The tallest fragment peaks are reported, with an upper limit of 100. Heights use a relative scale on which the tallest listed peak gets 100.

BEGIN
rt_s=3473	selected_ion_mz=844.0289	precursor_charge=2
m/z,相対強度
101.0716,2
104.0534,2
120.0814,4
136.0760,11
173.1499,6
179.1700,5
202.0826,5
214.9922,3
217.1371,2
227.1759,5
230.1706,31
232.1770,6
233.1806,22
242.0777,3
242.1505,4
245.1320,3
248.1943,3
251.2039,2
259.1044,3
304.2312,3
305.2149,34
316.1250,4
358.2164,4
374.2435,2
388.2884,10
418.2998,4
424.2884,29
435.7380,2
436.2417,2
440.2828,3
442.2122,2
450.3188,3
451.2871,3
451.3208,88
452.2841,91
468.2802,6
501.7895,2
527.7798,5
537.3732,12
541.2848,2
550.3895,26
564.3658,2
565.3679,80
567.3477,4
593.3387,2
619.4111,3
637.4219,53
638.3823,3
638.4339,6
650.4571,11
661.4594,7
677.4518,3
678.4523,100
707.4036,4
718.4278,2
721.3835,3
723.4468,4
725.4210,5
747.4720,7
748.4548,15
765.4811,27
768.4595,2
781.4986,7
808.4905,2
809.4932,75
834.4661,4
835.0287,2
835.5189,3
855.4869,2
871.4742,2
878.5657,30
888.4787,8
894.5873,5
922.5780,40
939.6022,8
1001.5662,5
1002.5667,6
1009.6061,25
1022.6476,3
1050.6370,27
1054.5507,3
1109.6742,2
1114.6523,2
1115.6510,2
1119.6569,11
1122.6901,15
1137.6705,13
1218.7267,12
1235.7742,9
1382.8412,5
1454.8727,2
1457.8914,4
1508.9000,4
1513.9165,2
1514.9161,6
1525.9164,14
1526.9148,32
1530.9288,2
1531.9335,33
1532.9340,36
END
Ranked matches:
1) (tmtpro)-FLLMLQSVK(tmtpro), 0.99
Modifications: a TMTpro tag on the N-terminus and a TMTpro tag on K9 | Elemental formula: C67[13C]14H137N13[15N]4O18S | Mass error: +2.0 ppm | Bond coverage: 8 of 8 | Neutral mass: 1686.043 Da
Peaks accounted for: 451.32 [y1 +K(tmtpro)] | 550.39 [y2 +V] | 637.42 [y3 +S] | 765.48 [y4 +Q] | 878.57 [y5 +L] | 1009.61 [y6 +M] | 1122.69 [y7 +L] | 1235.77 [y8 +L] | 452.28 [b1 +(tmtpro)-F] | 565.37 [b2 +L] | 678.45 [b3 +L] | 809.49 [b4 +M] | 922.58 [b5 +L] | 1050.64 [b6 +Q] | 1137.67 [b7 +S] | 619.41 [y3-H2O] | 747.47 [y4-H2O] | 748.45 [y4-NH3] | 1119.66 [b7-H2O] | 1218.73 [b8-H2O] | 424.29 [a1] | 537.37 [a2] | 650.46 [a3] | 781.50 [a4] | 894.59 [a5] | 1022.65 [a6] | 1109.67 [a7] | 835.03 [p-H2O^2] | 835.52 [p-NH3^2] | 217.14 [internal LM-CO] | 227.18 [internal LL] | 242.15 [internal LQ] | 245.13 [internal LM] | 358.22 [internal LLM] | 101.07 [imm. Q] | 104.05 [imm. M] | 120.08 [imm. F] | 305.21 [tag ion]

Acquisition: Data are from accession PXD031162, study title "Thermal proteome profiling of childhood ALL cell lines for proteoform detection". Species of origin: Homo sapiens. Recorded for this sample: material: cells; health: childhood B cell precursor acute lymphoblastic leukemia; extract: soluble protein after heat treatment; fraction: 56. Proteins were subjected to digestion with trypsin. Fragmentation by HCD; spectra measured on Q Exactive HF.